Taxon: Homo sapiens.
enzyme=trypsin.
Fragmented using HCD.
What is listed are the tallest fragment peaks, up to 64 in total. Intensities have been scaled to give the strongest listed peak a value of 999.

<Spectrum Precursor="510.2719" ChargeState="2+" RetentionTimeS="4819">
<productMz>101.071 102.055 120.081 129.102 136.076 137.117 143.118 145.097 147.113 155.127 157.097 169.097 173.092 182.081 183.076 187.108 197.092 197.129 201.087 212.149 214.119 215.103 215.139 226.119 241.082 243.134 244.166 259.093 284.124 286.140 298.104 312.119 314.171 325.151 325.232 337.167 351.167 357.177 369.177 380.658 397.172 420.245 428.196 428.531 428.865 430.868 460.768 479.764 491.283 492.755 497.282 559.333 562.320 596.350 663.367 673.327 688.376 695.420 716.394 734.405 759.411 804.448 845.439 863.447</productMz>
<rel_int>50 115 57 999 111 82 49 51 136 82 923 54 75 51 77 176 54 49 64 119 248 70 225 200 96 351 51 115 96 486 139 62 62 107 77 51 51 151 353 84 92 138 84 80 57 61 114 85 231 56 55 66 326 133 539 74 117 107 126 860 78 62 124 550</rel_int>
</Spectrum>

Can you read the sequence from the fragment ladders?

With m/z 510.2719 and charge 2+, the precursor has a neutral mass of 1018.529 Da.

y series read C-terminus first; origin at water plus a proton (19.018):
y1 147.113: +128.095 = K
y(n) 420.245: +273.132 = a gap consistent with C(+57.02) + L/I
y(n) 491.283: +71.038 = A
y(n) 562.320: +71.037 = A
y(n) 663.367: +101.047 = T
y(n) 734.405: +71.038 = A
y(n) 863.447: +129.042 = E
From the last y ion to the whole peptide (MH+): 156.09 = a gap consistent with R, or G + V

b ions, from the N-terminus, starting at a proton (1.007):
b(n) 157.097: +156.090 = a gap consistent with R, or G + V
b(n) 286.140: +129.043 = E
b(n) 357.177: +71.037 = A

Putting the steps together: [156.090]EATAA[273.132]K. This is not a full sequence.

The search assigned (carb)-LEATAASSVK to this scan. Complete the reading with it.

- (carb)-L: calculated 156.090, observed 156.090
- SSV: calculated 273.132, observed 273.132
The peptide's calculated mass is 1018.529 Da.

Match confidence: near certain, 99%
Fragment assignments:
102.055,E immonium
129.102,a1
145.097,int(AT-CO)
147.113,y1
157.097,b1
169.097,int(SV-H2O)
173.092,int(AT)
183.076,int(EA-H2O)
187.108,int(SV)
201.087,int(EA)
286.140,b2
357.177,b3
420.245,y4
491.283,y5
562.320,y6
663.367,y7
716.394,y8-H2O
734.405,y8
845.439,y9-H2O
863.447,y9